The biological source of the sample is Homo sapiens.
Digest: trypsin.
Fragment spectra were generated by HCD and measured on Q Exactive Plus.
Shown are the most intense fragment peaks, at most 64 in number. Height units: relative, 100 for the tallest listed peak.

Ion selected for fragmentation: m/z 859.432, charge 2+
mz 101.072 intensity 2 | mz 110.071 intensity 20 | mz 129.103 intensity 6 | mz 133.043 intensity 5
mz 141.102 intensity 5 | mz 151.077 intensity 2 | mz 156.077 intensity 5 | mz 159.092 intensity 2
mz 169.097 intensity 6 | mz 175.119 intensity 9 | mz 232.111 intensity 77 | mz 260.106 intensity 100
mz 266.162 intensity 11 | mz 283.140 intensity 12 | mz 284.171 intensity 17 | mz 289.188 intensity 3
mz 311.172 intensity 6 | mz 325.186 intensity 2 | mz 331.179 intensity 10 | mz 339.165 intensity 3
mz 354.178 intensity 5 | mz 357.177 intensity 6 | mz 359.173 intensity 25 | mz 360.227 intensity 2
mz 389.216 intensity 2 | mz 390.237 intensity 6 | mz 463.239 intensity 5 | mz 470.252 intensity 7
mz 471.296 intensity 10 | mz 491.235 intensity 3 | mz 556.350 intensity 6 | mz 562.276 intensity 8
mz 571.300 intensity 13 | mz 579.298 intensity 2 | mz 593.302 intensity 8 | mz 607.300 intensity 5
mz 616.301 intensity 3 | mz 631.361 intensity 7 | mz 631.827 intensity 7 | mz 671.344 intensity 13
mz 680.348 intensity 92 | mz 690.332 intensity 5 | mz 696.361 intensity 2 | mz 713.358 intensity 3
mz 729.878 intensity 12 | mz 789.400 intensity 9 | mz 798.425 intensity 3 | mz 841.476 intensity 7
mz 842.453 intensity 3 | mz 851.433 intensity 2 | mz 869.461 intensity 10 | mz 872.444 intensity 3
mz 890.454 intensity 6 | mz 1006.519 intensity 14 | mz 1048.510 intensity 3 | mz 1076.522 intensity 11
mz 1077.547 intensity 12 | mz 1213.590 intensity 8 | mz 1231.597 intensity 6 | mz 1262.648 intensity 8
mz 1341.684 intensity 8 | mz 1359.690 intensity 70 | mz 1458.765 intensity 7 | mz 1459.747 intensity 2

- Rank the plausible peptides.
  C[Carbamidomethyl]VVPGQAHAQVTWHK
Chance of being right: 99%

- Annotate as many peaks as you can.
  immonium Q 101.072 | immonium H 110.071 | y1-H2O+ 129.103 | a1+ 133.043 | immonium W 159.092 | a2+ 232.111 | b2+ 260.106 | y2-H2O+ 266.162 | int PGQ 283.140 | y2+ 284.171 | a3+ 331.179 | int PGQA 354.178 | b3+ 359.173 | y3+ 470.252 | int PGQAH 491.235 | int PGQAHA 562.276 | y4+ 571.300 | b12-NH3++ 616.301 | y11++ 631.827 | y12-H2O++ 671.344 | y12++ 680.348 | y13++ 729.878 | y6+ 798.425 | y7+ 869.461 | y8+ 1006.519 | b10+ 1048.510 | y9+ 1077.547 | b12-NH3+ 1231.597 | y11+ 1262.648 | y12-H2O+ 1341.684 | y12+ 1359.690 | y13+ 1458.765

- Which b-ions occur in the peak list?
  b2, b3 and b10.

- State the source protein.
  Basement membrane-specific heparan sulfate proteoglycan core protein (HSPG2, P98160), residues 2173 to 2187.